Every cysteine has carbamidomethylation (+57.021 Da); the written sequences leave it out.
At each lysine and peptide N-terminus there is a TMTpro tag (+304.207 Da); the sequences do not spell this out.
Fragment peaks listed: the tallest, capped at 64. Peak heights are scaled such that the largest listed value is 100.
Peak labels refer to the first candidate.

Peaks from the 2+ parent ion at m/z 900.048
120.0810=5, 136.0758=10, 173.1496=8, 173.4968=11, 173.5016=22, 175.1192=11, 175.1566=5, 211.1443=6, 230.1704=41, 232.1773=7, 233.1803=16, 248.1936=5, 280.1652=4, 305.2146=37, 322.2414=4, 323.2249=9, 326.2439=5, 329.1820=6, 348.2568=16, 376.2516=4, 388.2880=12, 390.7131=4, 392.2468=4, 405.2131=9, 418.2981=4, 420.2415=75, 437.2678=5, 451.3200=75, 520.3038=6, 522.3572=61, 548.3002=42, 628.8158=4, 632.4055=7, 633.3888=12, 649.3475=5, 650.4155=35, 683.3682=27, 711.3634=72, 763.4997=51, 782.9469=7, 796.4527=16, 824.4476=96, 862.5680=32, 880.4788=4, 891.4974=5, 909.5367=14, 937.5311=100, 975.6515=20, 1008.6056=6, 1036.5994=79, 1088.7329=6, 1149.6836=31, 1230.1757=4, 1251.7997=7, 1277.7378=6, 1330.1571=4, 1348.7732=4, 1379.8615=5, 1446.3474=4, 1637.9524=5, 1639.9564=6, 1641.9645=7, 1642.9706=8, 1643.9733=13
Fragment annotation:
- 451.3200: y1 +K
- 522.3572: y2 +A
- 650.4155: y3 +Q
- 763.4997: y4 +I
- 862.5680: y5 +V
- 975.6515: y6 +L
- 1088.7329: y7 +L
- 1251.7997: y8 +Y
- 1379.8615: y9 +Q
- 420.2415: b1 +D
- 548.3002: b2 +Q
- 711.3634: b3 +Y
- 824.4476: b4 +L
- 937.5311: b5 +L
- 1036.5994: b6 +V
- 1149.6836: b7 +I
- 1277.7378: b8 +Q
- 1348.7732: b9 +A
- 632.4055: y3-H2O
- 633.3888: y3-NH3
- 392.2468: a1
- 520.3038: a2
- 683.3682: a3
- 796.4527: a4
- 909.5367: a5
- 1008.6056: a6
- 326.2439: internal-LLV
- 405.2131: internal-QYL
- 136.0758: immonium Y
- 305.2146: intact tag
Leading candidate: DQYLLVIQAK (prob. 0.99)
Mods: only the fixed ones
Molecular formula: C71[13C]14H141N15[15N]4O22
Calculated mass: 1798.0850 Da
Bonds covered: 9 of 9
Protein match: Cadherin-7 (Cdh7, Q5DWV2)
Species: Rattus norvegicus
Order not shown by the fragments: none

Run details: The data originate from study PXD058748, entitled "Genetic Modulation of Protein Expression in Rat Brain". Taxon: Rattus norvegicus. Recorded for this sample: material: whole brain. Digestion: trypsin. Which instrument and fragmentation? Orbitrap Fusion and HCD.